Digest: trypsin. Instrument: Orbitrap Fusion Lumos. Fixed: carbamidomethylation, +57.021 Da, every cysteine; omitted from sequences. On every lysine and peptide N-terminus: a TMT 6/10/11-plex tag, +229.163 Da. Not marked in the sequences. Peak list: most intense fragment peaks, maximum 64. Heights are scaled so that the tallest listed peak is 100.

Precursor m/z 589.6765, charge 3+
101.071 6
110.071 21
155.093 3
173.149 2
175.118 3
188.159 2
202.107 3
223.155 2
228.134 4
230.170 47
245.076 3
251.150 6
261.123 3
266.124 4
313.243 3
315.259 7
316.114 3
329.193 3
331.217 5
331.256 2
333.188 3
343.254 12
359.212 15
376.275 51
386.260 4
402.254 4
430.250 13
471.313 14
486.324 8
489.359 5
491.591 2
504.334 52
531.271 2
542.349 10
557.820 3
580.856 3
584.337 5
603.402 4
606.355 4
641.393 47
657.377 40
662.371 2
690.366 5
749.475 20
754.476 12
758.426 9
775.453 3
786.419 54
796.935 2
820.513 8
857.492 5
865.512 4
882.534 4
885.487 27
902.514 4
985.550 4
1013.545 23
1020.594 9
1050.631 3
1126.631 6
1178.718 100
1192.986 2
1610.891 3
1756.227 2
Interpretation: LQADEVQLHQK (99%)
Chemical formula: C72[13C]8H133N19[15N]2O23 | Precursor error: -0.9 ppm | Matched intensity: 65% | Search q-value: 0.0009 | Neutral mass: 1766.008 Da | Order not fixed by the main ion series: none
Peaks accounted for: {"y1": 376.275, "y2": 504.334, "y3": 641.393, "y4": 754.476, "y5": 882.534, "b1": 343.254, "b2": 471.313, "b3": 542.349, "b4": 657.377, "b5": 786.419, "b6": 885.487, "b7": 1013.545, "b8": 1126.631, "y2-H2O": 486.324, "y5-NH3": 865.512, "a1": 315.259, "a5": 758.426, "a6": 857.492, "a7": 985.550, "LH-CO internal": 223.155, "VQ internal": 228.134, "DE internal": 245.076, "LH internal": 251.150, "HQ internal": 266.124, "ADE internal": 316.114, "imm Q": 101.071, "imm H": 110.071, "tag ion": 230.170}